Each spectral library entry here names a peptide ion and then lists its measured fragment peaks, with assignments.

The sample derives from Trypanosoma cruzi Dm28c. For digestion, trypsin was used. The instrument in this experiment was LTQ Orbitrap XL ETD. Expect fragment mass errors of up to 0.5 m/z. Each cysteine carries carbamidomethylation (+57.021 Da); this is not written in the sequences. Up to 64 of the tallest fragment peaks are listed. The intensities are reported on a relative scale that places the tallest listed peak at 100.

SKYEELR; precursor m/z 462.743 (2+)
175.10 4 y1
198.01 5 b2-H2O
199.05 4
216.08 15 b2
254.03 4
274.07 3
288.14 23 y2
329.13 3
341.08 5
359.03 3
361.19 9 b3-H2O
362.17 3
371.17 3
372.20 3
373.19 3
376.18 3
379.14 13 b3
381.26 3
390.23 3
399.15 5 y3-H2O
400.04 4
400.95 3
401.90 7
403.12 4
404.27 4
405.24 3
406.39 4
407.33 2
409.47 3
410.78 10
412.04 3
414.98 3
416.14 8
417.19 21 y3
418.23 8
419.24 15 y6++
420.28 4
421.35 4
422.26 4
423.27 3
426.22 8
427.25 10
428.22 10
429.06 19
430.17 14
431.34 8
432.33 6
433.27 6
434.13 7
435.33 9
436.31 7
437.35 2
439.47 4
489.96 3
508.20 3 b4
540.06 3
546.24 36 y4
547.27 7 y4 isotope
561.41 3
619.26 3 b5-H2O
637.27 7 b5
638.31 3 b5 isotope
709.26 100 y5
710.28 37 y5 isotope
Confidence in the match: 99%

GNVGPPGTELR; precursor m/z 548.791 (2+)
171.81 9
226.10 5
229.09 4
243.10 7 a3
271.13 12 b3
283.17 7
288.19 5 y2
300.16 8 a4
311.11 10 b4-NH3
328.16 19 b4
376.32 4
385.33 99 y7++
401.86 8
407.14 4 b5-H2O
408.23 9 b5-NH3
413.75 14 y8++
417.54 10
418.27 4
454.27 4
463.38 49 y9++
475.26 4
482.44 5
484.20 4
485.33 4
486.23 4
487.23 4
489.36 5
490.33 5
491.21 4
493.38 4
495.28 4
499.49 6
500.39 5
502.26 5
503.25 10
504.43 10
505.45 10
507.60 7
508.46 5
510.45 4
512.26 6
513.22 7
514.17 5
515.40 5
516.44 8
517.66 9
518.45 5
519.40 9
520.44 8
521.37 8
522.43 15
523.31 5
575.30 6 y5
626.40 6
629.72 6
630.35 4
672.39 23 y6
673.31 10 y6 isotope
730.51 4
751.33 5 y7-H2O
769.42 92 y7
770.40 28 y7 isotope
826.41 100 y8
827.41 32 y8 isotope
Confidence in the match: 99%

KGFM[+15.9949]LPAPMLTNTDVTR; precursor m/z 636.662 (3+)
375.22 16 y3
403.60 11
409.55 11
429.81 34 b8++
451.38 18
490.27 29 y4
495.43 24 b9++
518.53 11
547.00 11
551.07 12
551.96 77 b10++
555.32 11
556.28 15
565.41 55
566.33 18
573.31 27 y5-H2O
574.38 51 y10++
581.07 13
587.46 11
590.50 16
591.37 35 y5
592.47 26
593.34 59 b5
594.39 18 b5 isotope
595.64 14
600.34 11
601.35 19
602.43 52 b11++
603.66 13
604.44 11
607.47 12
608.33 18
609.45 18
610.33 16
648.36 27
649.31 11
659.51 16 b12++
670.33 11
687.38 17 y6-H2O
688.35 14
695.54 12
705.35 61 y6
706.39 21 y6 isotope
709.75 23
720.34 12
725.67 15
740.55 11
742.73 16
761.31 100 b7
762.46 28 b7 isotope
787.34 11
788.31 24 y14++ or y7-H2O
789.29 28
806.35 59 y7
807.38 20 y7 isotope
817.42 16
855.53 15
861.45 14
862.54 12
880.28 12
901.42 15
989.45 48 b9
990.55 12 b9 isotope
1102.58 12 b10
Confidence in the match: 99%

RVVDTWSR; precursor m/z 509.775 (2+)
175.09 9 y1
211.10 11
398.26 13
399.33 10
400.46 11
402.26 12
408.27 19
412.07 9
415.13 10
417.25 17
420.27 11
423.28 14
427.34 9
428.30 9
429.35 9
433.20 10
434.26 17
445.32 11
446.24 15
447.20 16
448.29 16
449.33 9
450.25 10
451.44 11
452.41 9
453.34 24 b4-NH3
455.34 10
457.24 14
460.23 13
461.49 13
462.37 9
463.23 21
464.26 46
465.25 27
466.33 18
468.49 12
470.30 92 b4
471.31 36 b4 isotope
472.36 13
473.40 20
474.33 36
475.24 15
476.41 10
477.39 17
478.42 22
479.37 22
480.19 16
481.27 22
482.39 43
483.39 19
532.34 9
549.27 100 y4
550.26 27 y4 isotope
571.38 9 b5
617.41 17
618.42 10
678.64 15
757.38 10 b6
763.40 13 y6
791.32 9
833.40 22
834.38 11
862.53 10 y7
959.53 9
Confidence in the match: 99%